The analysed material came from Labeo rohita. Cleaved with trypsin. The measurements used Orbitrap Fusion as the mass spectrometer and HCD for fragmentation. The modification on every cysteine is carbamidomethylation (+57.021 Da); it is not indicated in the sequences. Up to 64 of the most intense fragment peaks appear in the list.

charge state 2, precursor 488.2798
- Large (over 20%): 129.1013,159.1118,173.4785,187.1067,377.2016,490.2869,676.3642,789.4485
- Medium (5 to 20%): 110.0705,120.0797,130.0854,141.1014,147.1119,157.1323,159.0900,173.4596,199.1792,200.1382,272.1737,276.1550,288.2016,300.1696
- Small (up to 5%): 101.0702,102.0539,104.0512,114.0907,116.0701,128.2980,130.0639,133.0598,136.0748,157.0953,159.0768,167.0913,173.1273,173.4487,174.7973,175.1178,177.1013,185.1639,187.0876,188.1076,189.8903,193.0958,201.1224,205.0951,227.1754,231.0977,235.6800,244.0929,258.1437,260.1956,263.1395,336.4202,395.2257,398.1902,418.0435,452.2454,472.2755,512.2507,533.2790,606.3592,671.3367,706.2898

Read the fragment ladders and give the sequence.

The uncharged mass of the precursor at m/z 488.2798 (2+) is 974.545 Da.

y ladder, read from the C-terminal end, beginning with water plus a proton (19.018):
y1 147.1119: +128.0941 = K
y2 276.1550: +129.0431 = E
y3 377.2016: +101.0466 = T
y4 490.2869: +113.0853 = L/I
y5 676.3642: +186.0773 = W
y6 789.4485: +113.0843 = L/I
MH+ - last y ion: 186.10 = a gap, perhaps S + V

These steps get as far as <gap 186.10>LWLTEK, leaving the gaps open. L stands for leucine or isoleucine, which have the same mass.

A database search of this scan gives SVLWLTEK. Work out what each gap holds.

186.10 = SV (calculated 186.100)
Its calculated mass is 974.544 Da, and the precursor gives 974.545.

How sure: secure, 99%
Peak assignments: immonium E (102.0539), y1-H2O+ (129.1013), y1-NH3+ (130.0854), y1+ (147.1119), immonium W (159.0900), a2+ (159.1118), b2+ (187.1067), b2+ iso1 (188.1076), internal-TE (231.0977), y2-H2O+ (258.1437), internal-LW-CO (272.1737), y2+ (276.1550), internal-LW (300.1696), y3+ (377.2016), y6++ (395.2257), y4-H2O+ (472.2755), y4+ (490.2869), y5+ (676.3642), y6+ (789.4485)